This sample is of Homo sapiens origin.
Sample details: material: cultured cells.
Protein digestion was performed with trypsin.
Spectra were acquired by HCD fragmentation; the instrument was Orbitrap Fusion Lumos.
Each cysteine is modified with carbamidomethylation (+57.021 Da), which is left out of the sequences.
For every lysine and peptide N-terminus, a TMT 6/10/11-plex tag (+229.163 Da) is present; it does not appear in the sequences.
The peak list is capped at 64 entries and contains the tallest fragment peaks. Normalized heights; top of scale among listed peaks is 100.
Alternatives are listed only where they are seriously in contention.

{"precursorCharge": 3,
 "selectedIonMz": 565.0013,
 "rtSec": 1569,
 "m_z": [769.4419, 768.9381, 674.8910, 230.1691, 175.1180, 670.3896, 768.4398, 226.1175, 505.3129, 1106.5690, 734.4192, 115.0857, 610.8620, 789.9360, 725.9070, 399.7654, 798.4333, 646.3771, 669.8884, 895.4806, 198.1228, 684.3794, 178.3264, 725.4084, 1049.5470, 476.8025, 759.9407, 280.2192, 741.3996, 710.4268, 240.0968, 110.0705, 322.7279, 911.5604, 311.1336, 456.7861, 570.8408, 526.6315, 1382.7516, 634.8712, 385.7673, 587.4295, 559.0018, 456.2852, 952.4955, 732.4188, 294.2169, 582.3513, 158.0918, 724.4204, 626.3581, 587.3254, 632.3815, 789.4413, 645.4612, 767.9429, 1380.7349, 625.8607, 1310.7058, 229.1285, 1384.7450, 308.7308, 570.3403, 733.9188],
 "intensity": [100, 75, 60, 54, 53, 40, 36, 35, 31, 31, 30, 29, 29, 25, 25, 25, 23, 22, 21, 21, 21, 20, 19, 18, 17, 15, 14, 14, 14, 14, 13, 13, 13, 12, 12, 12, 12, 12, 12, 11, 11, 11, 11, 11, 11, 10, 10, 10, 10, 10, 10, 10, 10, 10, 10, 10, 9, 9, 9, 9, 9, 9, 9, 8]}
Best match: KGPGPGGPGGAGVAR
Posterior probability: 0.99
PTMs: only the fixed ones
Chemical formula: C68[13C]8H127N21[15N]2O20
Calculated monoisotopic mass: 1691.9837 Da
Bonds covered: 13 of 14
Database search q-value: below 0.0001
Precursor neutral mass: 1691.982 Da
Stretches of unproven order: P5-G6
Annotation:
y1-NH3	158.09
y1	175.12
y2-NH3	229.13
whole tag	230.17
b1++	294.22
b2++	322.73
b4++	399.77
b6++	476.80
b7++	505.31
parent-H2O+++	559.00
b9++	582.35
y7	587.33
b1	587.43
b10++	610.86
b11++	646.38
b12++	674.89
y8	684.38
b13++	724.42
y9	741.40
b14++	759.94
y11	895.48
y12	952.50
y13	1049.55
y14	1106.57